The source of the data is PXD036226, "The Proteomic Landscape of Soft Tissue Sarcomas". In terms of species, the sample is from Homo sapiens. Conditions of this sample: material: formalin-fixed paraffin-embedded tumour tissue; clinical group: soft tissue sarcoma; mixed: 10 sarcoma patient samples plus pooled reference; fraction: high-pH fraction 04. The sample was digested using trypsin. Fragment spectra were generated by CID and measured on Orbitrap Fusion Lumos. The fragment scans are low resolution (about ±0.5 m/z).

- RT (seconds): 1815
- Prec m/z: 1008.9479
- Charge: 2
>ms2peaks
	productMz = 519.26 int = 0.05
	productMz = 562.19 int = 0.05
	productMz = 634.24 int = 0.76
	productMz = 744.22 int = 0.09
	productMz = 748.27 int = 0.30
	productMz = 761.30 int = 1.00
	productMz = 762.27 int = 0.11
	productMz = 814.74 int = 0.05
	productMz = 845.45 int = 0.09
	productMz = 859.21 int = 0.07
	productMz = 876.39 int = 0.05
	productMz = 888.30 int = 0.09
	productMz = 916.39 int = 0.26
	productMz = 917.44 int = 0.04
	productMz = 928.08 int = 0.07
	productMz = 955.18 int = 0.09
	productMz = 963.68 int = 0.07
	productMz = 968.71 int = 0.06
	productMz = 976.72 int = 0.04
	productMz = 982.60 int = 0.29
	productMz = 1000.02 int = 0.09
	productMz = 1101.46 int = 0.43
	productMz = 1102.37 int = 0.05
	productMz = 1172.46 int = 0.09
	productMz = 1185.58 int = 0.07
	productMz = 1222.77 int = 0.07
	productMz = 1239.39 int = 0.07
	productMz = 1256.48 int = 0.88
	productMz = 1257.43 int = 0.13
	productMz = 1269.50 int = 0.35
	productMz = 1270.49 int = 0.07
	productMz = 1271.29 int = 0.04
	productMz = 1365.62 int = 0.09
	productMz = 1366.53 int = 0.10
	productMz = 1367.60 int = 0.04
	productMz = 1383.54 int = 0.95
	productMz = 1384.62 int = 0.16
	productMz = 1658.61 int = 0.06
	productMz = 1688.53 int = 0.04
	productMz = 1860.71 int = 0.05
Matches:
1) [TMT6plex]-EC[Carbamidomethyl]DNPAPQN[Deamidated]GGASC[Carbamidomethyl]PGR | 0.98
Modifications: a TMT 6/10/11-plex tag on the N-terminus, carbamidomethylation on C2, deamidation on N9 and carbamidomethylation on C14 | Formula: C76[13C]4H126N25[15N]O31S2 | Calculated monoisotopic mass: 2015.8628 Da | Protein's organism: Homo sapiens | Measured neutral mass: 2015.881 Da
Ions assigned: 761.30 y8+, 1383.54 y14+, 1256.48 b9+, 634.24 b3+, 1101.46 y11+, 1269.50 y13+, 748.27 b4+, 916.39 b6+, 1384.62 y14+ 13C, 1257.43 b9+ 13C, 762.27 y8+ 13C, 1366.53 y14-NH3+, 888.30 a6+, 845.45 b5+, 1000.02 precursor-H2O++, 744.22 y8-NH3+, 1172.46 y12+, 1365.62 y14-H2O+, 859.21 y9-NH3+, 1270.49 y13+ 13C, 1239.39 b9-NH3+, 1658.61 y16+, 519.26 b2+, 1102.37 y11+ 13C, 876.39 y9+, 917.44 b6+ 13C, 1688.53 b14+, 1367.60 y14-NH3+ 13C